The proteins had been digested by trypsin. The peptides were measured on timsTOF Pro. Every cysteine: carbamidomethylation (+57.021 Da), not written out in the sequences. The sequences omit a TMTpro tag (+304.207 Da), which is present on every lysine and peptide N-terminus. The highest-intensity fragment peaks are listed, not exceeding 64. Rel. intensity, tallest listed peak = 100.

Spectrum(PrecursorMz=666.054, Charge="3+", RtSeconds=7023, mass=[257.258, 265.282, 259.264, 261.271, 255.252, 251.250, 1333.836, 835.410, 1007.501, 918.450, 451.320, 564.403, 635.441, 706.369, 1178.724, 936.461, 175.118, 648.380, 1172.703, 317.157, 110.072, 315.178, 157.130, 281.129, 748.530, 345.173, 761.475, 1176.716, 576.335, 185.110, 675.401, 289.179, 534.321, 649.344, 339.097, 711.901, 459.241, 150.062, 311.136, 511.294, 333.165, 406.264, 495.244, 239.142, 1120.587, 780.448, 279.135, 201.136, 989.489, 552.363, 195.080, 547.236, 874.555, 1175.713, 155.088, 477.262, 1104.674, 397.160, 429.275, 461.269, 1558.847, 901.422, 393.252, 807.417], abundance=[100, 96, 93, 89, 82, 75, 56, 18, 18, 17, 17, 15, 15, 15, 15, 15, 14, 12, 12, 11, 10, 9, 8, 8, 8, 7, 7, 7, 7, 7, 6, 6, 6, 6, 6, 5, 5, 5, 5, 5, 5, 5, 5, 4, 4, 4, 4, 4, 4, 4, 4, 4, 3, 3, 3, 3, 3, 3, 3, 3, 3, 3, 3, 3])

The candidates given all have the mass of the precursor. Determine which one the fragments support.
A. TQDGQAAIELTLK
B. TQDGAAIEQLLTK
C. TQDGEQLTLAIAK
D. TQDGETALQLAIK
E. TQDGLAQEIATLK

TQDGETALQLAIK, choice D.

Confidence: 99%
Annotated peaks: y1 +K = 451.320 | y2 +I = 564.403 | y3 +A = 635.441 | y4 +L = 748.530 | b1 +T = 406.264 | b2 +Q = 534.321 | b3 +D = 649.344 | b4 +G = 706.369 | b5 +E = 835.410 | b6 +T = 936.461 | b7 +A = 1007.501 | b8 +L = 1120.587 | b6-H2O = 918.450 | b7-H2O = 989.489 | a5 = 807.417